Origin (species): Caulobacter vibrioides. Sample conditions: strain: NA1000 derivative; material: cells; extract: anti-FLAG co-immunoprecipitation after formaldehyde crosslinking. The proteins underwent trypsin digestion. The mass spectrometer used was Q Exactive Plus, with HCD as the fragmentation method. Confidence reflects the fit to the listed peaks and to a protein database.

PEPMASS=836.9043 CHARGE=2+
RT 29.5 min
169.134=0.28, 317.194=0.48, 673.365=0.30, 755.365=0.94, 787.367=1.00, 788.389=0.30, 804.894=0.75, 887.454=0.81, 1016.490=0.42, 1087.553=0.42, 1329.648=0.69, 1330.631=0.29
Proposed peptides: {"VPM(ox)GGQAEVDAAVDAAR": "99%"}
PTMs: oxidation on M3 | Molecular formula: C68H113N21O26S | Mass error: +3.2 ppm | Intensity explained: 84% | Bonds covered: 8 of 16 | Measured neutral mass: 1671.794 Da | Stretches of unproven order: P2-M3, G4-Q6, A11-D14, A15-R17
Assignments: [(317.194, "y3+"), (673.365, "y7+"), (788.389, "y8+"), (887.454, "y9+"), (1016.490, "y10+"), (1087.553, "y11+"), (1329.648, "y14+"), (787.367, "y16++"), (755.365, "y16-CH4SO++"), (169.134, "a2+")]